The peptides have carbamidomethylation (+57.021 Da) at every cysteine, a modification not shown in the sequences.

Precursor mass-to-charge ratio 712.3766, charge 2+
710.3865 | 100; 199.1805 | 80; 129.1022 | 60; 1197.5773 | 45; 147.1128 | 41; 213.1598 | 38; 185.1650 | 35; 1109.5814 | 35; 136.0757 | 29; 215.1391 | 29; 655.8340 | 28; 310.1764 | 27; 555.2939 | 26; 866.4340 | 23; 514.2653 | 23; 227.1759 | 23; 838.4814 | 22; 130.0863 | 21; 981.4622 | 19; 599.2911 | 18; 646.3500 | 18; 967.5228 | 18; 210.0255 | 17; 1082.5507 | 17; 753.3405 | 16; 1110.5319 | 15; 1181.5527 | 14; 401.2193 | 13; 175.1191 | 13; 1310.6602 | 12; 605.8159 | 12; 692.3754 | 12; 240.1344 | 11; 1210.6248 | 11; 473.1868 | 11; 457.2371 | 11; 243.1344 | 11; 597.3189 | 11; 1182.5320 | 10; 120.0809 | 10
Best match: ILDDEKPVGFYK (confidence 99%)
Modifications: none
Theoretical neutral mass: 1422.7395 Da
Mass error: -0.6 ppm
Matched intensity: 59%
Bonds covered: 8 of 11
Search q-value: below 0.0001
Observed mass: 1422.739 Da
Residues the ladder does not order: D4-E5, P7-V8, G9-F10
Interpreted peaks:
120.0809 immonium F
129.1022 y1-H2O
130.0863 y1-NH3
136.0757 immonium Y
147.1128 y1
199.1805 a2
227.1759 b2
310.1764 y2
401.2193 internal PVGF
473.1868 internal LDDE
514.2653 y4
599.2911 y10++
655.8340 y11++
710.3865 y6
838.4814 y7
1082.5507 y9
1197.5773 y10
1310.6602 y11

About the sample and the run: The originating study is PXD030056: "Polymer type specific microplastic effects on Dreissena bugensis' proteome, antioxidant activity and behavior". The sample derives from Dreissena rostriformis bugensis. Sample conditions: material: digestive gland. Enzymatic digestion was performed using trypsin. Acquired on Q Exactive HF-X.